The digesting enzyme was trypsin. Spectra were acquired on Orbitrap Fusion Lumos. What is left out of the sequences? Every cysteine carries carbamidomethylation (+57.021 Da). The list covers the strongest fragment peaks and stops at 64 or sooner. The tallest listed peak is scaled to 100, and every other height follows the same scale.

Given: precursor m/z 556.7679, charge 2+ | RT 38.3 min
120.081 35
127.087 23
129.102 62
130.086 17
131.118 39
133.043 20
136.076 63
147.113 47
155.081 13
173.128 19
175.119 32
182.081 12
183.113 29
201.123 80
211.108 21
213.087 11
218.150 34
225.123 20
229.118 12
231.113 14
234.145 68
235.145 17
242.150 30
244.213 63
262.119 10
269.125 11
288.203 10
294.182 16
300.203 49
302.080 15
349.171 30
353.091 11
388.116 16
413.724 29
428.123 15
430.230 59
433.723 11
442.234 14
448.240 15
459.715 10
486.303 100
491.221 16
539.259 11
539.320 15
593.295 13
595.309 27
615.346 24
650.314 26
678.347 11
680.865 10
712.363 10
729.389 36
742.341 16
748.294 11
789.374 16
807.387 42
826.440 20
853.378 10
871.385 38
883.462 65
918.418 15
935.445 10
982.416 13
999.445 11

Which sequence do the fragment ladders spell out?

The precursor has m/z 556.7679 and charge 2+, which gives a neutral mass of 1111.521 Da.

y series, read from the C-terminus, starting from water plus a proton (19.018):
y1 147.113: +128.095 = K
y2 234.145: +87.032 = S
y3 349.171: +115.026 = D
y4 448.240: +99.069 = V
y5 595.309: +147.069 = F
y6 742.341: +147.032 = M(+15.99)
y7 871.385: +129.044 = E
y8 999.445: +128.060 = Q
Remaining mass between the last y ion and MH+: 113.08 = L/I

Calculated mass 1111.522 Da; matched peptide IQEM[Oxidation]FVDSK. The steps do not tell L from I, so the letters chosen there are not shown by the ladders.

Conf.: almost certain, 99%
Annotation: 120.081 [immonium F]; 129.102 [y1-H2O]; 130.086 [y1-NH3]; 147.113 [y1]; 225.123 [b2-NH3]; 234.145 [y2]; 242.150 [b2]; 349.171 [y3]; 430.230 [y4-H2O]; 448.240 [y4]; 491.221 [y8-H2O++]; 595.309 [y5]; 678.347 [y6-CH4SO]; 742.341 [y6]; 807.387 [y7-CH4SO]; 853.378 [y7-H2O]; 871.385 [y7]; 935.445 [y8-CH4SO]; 982.416 [y8-NH3]; 999.445 [y8]
Probably mixed in: EVGPNEPLTR (2+, m/z 556.29): 175.119 [y1]; 229.118 [b2]; 486.303 [y4]; 615.346 [y5]; 729.389 [y6]; 826.440 [y7]; 883.462 [y8]